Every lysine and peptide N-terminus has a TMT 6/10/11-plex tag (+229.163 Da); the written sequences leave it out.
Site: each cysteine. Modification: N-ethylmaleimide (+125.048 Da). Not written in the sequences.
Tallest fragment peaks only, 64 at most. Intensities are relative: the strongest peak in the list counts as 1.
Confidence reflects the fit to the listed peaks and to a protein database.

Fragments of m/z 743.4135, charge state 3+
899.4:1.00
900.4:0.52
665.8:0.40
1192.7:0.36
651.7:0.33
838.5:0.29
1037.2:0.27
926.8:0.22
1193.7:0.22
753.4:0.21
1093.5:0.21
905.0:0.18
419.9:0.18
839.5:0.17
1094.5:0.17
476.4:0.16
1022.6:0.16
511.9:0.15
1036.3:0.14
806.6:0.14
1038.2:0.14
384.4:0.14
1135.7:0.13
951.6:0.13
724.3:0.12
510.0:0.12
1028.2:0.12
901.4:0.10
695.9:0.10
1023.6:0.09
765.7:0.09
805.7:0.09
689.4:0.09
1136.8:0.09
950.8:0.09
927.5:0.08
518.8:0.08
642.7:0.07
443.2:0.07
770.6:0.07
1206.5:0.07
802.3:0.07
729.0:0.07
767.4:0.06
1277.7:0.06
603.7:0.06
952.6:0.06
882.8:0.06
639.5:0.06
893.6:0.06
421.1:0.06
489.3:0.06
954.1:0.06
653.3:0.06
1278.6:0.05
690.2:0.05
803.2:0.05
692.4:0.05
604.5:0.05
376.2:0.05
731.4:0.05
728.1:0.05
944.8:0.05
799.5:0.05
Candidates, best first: {"VNPLGGAIALGHPLGCTGAR": "near certain, 99%"}
Elemental formula: C95[13C]4H163N28[15N]O27S; Calculated monoisotopic mass: 2227.2098 Da; Matched intensity: 64%; Bonds covered: 12 of 19; Neutral mass: 2227.219 Da
Matched peaks: 899.4 (y_8); 900.4 (y_8 iso1); 665.8 (b_12 2+); 1192.7 (b_11); 838.5 (b_7); 1193.7 (b_11 iso1); 1093.5 (y_10); 419.9 (b_7 2+); 839.5 (b_7 iso1); 1094.5 (y_10 iso1); 1022.6 (b_9); 511.9 (b_9 2+); 1036.3 (y_9); 384.4 (b_6 2+); 1135.7 (b_10); 951.6 (b_8); 695.9 (y_13 2+); 1023.6 (b_9 iso1); 689.4 (y_6); 1136.8 (b_10 iso1); 950.8 (y_19 2+); 518.8 (y_9 2+); 443.2 (b_2); 770.6 (b_14 2+); 1206.5 (y_11); 802.3 (y_7); 767.4 (b_6); 1277.7 (y_12); 952.6 (b_8 iso1); 639.5 (y_12 2+); 893.6 (y_18 2+); 653.3 (b_4); 1278.6 (y_12 iso1); 692.4 (b_5-H2O); 731.4 (y_14 2+)

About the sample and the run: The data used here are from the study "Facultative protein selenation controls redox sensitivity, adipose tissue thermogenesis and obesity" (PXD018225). organism=Mus musculus. Enzyme: trypsin. Instrument and fragmentation method: LTQ Orbitrap Velos, CID. Fragment masses are of low resolution, good to about 0.5 m/z.